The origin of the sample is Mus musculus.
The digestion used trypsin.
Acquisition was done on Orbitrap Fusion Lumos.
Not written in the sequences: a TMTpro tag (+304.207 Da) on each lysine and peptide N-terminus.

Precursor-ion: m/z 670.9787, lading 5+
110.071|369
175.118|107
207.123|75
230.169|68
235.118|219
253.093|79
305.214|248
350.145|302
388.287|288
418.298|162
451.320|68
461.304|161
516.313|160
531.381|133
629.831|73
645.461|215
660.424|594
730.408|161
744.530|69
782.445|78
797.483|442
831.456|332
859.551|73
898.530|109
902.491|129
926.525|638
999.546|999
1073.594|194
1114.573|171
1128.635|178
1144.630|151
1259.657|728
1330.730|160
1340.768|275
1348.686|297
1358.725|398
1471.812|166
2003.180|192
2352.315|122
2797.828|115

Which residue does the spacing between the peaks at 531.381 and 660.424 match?
The peaks are 129.043 apart, matching glutamate (E) with residue mass 129.043.

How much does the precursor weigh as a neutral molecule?
The m/z less the proton mass (1.00728), all multiplied by 5, is 3349.857 Da.

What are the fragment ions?
y1 +R 175.118; y4 +EVL 516.313; y6 +VD 730.408; y7 +T 831.456; y8 +A 902.491; y9 +P 999.546; y10 +D 1114.573; y12 +PH 1348.686; b1 +L 418.298; b2 +L 531.381; b3 +E 660.424; b4 +H 797.483; b5 +E 926.525; b6 +F 1073.594; b7 +A 1144.630; b8 +D 1259.657; b9 +V 1358.725; b10 +I 1471.812; b12 +VK 2003.180; b15 +PHD 2352.315; a5 898.530; a9 1330.730; internal PH-CO 207.123; internal PH 235.118; internal HD 253.093; internal PHD 350.145; internal IVK 645.461; internal VIVK 744.530; internal KPHD 782.445; imm H 110.071; tag ion 305.214

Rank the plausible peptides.
LLEHEFADVIVKPHDPATVDEVLR
Assignment confidence: very high
Close rivals: none in contention

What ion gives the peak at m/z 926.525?
Ion b5 is the peak at m/z 926.525: the first 5 residues (LLEHE), charge 1+.

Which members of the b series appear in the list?
b1, b2, b3, b4, b5, b6, b7, b8, b9, b10, b12 and b15.

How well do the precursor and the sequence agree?
Using the theoretical m/z of 670.9779, one obtains an error of +1.2 ppm.

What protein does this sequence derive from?
Cornulin (Crnn, D3YUU6), residues 36 to 59.